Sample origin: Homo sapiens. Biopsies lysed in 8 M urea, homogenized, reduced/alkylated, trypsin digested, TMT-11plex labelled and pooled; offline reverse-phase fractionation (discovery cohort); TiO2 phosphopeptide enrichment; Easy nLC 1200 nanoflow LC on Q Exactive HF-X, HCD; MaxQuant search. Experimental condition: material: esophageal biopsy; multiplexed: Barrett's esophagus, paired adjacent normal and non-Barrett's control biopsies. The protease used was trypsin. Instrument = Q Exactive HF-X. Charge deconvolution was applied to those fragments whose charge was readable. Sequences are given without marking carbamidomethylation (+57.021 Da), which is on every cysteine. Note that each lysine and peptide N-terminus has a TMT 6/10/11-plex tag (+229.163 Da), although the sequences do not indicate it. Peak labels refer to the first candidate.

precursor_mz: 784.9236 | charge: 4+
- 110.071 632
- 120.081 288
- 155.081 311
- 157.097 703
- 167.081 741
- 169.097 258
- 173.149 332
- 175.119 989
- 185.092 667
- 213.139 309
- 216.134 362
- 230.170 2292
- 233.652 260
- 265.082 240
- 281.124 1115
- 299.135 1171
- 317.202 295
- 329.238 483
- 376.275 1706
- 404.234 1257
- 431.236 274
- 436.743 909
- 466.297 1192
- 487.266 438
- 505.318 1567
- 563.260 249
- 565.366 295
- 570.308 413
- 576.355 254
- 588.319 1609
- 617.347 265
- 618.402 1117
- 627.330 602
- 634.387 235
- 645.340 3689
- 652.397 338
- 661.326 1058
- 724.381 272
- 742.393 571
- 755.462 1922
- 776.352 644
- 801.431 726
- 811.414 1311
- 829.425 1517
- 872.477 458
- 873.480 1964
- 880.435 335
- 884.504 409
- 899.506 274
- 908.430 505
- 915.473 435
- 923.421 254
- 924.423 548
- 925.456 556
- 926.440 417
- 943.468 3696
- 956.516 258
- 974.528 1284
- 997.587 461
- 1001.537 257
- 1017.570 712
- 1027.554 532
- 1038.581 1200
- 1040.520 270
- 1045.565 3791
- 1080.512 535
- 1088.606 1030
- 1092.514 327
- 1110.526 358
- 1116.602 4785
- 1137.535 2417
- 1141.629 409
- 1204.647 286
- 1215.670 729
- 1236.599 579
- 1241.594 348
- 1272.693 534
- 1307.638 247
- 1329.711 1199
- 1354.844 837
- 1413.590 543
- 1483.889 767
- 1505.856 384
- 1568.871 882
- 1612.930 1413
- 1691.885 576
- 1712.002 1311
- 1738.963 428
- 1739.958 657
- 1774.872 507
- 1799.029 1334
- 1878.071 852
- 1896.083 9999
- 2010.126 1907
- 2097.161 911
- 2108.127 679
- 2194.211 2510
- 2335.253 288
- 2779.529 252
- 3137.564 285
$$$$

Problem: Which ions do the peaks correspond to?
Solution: y1 +K at 376.275, y2 +E at 505.318, y3 +L at 618.402, y4 +H at 755.462, y5 +E at 884.504, y6 +L at 997.587, y7 +K at 1354.844, y8 +E at 1483.889, y9 +E at 1612.930, y10 +V at 1712.002, y11 +S at 1799.029, y12 +P at 1896.083, y13 +N at 2010.126, y14 +S at 2097.161, y15 +P at 2194.211, b1 +S at 317.202, b2 +S at 404.234, b4 +PS at 588.319, b5 +G at 645.340, b6 +P at 742.393, b7 +S at 829.425, b8 +N at 943.468, b9 +P at 1040.520, b11 +SN at 1241.594, y12-H2O at 1878.071, y15-H2O^2+ at 1088.606, b4-H2O at 570.308, b5-H2O at 627.330, b6-H2O at 724.381, b7-H2O at 811.414, b8-H2O at 925.456, b8-NH3 at 926.440, b10-NH3 at 1110.526, a5 at 617.347, a7 at 801.431, a8 at 915.473, int. GP at 155.081, int. SP-CO at 157.097, int. SP-H2O at 167.081, int. SP at 185.092, int. PSN-H2O at 281.124, int. PSN at 299.135, int. PSVEEK at 899.506, H immonium at 110.071, cleaved tag at 230.170

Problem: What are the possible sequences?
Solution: SSPSGPSNPSNPSVEEKLEHLEK, high, 99%

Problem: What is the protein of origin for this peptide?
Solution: BRI3-binding protein (BRI3BP, Q8WY22), residues 207 to 229.